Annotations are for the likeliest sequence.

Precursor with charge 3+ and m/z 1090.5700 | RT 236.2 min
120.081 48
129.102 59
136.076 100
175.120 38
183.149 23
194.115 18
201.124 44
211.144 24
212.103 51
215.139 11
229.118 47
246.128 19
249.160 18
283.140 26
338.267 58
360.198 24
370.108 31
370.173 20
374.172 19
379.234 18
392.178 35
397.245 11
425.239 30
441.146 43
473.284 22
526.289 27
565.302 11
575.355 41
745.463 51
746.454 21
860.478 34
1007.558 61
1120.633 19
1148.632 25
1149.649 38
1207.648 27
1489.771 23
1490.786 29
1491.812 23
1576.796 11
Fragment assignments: imm. F (120.081) | imm. Y (136.076) | y1 (175.120) | int. PL-CO (183.149) | a2 (201.124) | int. PL (211.144) | int. PN (212.103) | b2 (229.118) | int. PNA (283.140) | int. SPNA (370.173) | b3-H2O (374.172) | b3 (392.178) | y5 (575.355) | y7 (745.463) | y8 (860.478) | y9 (1007.558) | y10 (1120.633) | y11 (1207.648)
Ranking:
- EVYLQDSFKPLVC[Carbamidomethyl]ISPNASLFDAVSSLIR picked at isotope +1	80%
- EVYLQDSFKPLVC[Carbamidomethyl]ISPN[Deamidated]ASLFDAVSSLIR	10%
From protein: 5'-AMP-activated protein kinase subunit gamma-1 (PRKAG1, P54619)

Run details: The sample was taken from Homo sapiens. Sample conditions: material: peripheral blood mononuclear cells; treatment: untreated control; extract: cytoplasmic proteins; method: LC-MS/MS, Q Exactive. Protein digestion was performed with trypsin. Spectra were acquired by HCD fragmentation.